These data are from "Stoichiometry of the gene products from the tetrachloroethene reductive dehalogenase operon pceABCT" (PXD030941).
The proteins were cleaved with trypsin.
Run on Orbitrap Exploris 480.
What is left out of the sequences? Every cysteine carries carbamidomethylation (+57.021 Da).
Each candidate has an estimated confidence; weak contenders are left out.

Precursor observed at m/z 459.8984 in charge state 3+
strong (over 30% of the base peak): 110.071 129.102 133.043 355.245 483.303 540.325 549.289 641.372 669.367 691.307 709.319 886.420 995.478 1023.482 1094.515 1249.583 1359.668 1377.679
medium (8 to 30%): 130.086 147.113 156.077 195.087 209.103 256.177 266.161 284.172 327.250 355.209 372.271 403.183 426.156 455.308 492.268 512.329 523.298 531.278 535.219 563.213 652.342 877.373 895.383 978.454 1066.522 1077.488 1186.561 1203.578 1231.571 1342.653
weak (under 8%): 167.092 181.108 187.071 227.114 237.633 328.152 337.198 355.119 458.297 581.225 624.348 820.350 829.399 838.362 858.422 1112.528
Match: RVVQGECGHAHK
Estimated confidence: 99%
PTMs: only the fixed ones | Monoisotopic mass: 1376.6732 Da | Explained intensity: 79% | Neutral mass: 1376.673 Da | Order not shown by the fragments: R1-V2
Labelled peaks: 110.071 -> immonium H | 129.102 -> y1-H2O | 130.086 -> y1-NH3 | 133.043 -> immonium C(cam) | 147.113 -> y1 | 167.092 -> int(GH-CO) | 181.108 -> int(HA-CO) | 187.071 -> int(GE) | 195.087 -> int(GH) | 209.103 -> int(HA) | 256.177 -> b2 | 266.161 -> y2-H2O | 284.172 -> y2 | 327.250 -> a3 | 337.198 -> y3-H2O | 355.119 -> int(CGH) | 355.209 -> y3 | 355.245 -> b3 | 403.183 -> int(GHAH) | 426.156 -> int(CGHA) | 455.308 -> a4 | 483.303 -> b4 | 492.268 -> y4 | 512.329 -> a5 | 523.298 -> b5-NH3 | 540.325 -> b5 | 549.289 -> y5 | 641.372 -> a6 | 652.342 -> b6-NH3 | 669.367 -> b6 | 709.319 -> y6 | 820.350 -> y7-H2O | 829.399 -> b7 | 838.362 -> y7 | 858.422 -> a8 | 877.373 -> y8-H2O | 886.420 -> b8 | 895.383 -> y8 | 995.478 -> a9 | 1023.482 -> b9 | 1066.522 -> a10 | 1077.488 -> b10-NH3 | 1094.515 -> b10 | 1203.578 -> y11-H2O | 1231.571 -> b11 | 1377.679 -> prec